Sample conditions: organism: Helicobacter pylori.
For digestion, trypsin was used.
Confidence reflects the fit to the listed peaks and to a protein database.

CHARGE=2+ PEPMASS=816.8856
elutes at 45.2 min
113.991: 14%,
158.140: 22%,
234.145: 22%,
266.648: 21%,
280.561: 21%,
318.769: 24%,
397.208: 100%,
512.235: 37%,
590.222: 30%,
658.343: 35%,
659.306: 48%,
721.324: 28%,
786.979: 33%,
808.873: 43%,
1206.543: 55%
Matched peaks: 234.145 -> y2 +SK; 397.208 -> y3 +Y; 512.235 -> y4 +D; 659.306 -> y5 +F; 1206.543 -> y9
Plausible peptides:
- LANQHC(cam)IHFDYSK, probability 0.90
Modified residues: carbamidomethylation on C6; Elemental formula: C72H105N21O21S; Monoisotopic mass: 1631.7515 Da; Precursor error: +3.2 ppm; Matched intensity: 49%; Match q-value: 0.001; Precursor neutral mass: 1631.757 Da